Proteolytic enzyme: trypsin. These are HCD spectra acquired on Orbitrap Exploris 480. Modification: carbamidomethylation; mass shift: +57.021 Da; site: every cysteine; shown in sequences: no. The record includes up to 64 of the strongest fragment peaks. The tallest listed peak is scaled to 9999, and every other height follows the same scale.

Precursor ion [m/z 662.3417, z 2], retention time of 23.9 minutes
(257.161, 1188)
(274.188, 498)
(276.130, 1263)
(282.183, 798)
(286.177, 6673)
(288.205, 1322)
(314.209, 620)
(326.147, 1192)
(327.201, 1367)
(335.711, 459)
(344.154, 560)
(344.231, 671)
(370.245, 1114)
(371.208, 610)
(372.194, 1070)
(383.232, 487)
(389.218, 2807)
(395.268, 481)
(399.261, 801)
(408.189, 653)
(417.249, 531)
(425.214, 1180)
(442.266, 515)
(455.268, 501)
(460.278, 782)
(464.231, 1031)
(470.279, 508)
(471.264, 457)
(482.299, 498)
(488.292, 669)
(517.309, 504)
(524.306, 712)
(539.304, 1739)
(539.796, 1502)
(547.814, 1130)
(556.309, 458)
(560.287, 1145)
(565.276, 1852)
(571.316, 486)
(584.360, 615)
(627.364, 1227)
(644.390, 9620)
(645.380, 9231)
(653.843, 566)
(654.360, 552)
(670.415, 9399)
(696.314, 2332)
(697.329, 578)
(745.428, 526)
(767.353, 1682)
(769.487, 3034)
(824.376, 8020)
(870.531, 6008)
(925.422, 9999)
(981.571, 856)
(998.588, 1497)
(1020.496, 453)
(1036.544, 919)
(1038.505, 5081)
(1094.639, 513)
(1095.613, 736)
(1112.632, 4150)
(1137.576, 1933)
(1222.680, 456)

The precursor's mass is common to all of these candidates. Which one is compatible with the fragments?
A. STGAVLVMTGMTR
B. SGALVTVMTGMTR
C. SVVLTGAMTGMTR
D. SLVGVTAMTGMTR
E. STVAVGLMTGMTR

SVVLTGAMTGMTR, choice C. Matched b and y ion counts: 4 for A, 3 for B, 10 for C, 4 for D and 4 for E.

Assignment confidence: very high
Matched peaks: 464.231 (y4), 565.276 (y5), 696.314 (y6), 767.353 (y7), 824.376 (y8), 925.422 (y9), 1038.505 (y10), 1137.576 (y11), 286.177 (b3), 399.261 (b4), 1020.496 (y10-H2O), 560.287 (y11-H2O²⁺), 482.299 (b5-H2O), 314.209 (int(VLT))
Likely interfering peptide: IVNQTVPLALEK [z=2] - 327.201 (b3), 460.278 (y4), 556.309 (b5), 670.415 (y6), 769.487 (y7), 870.531 (y8), 998.588 (y9), 1112.632 (y10)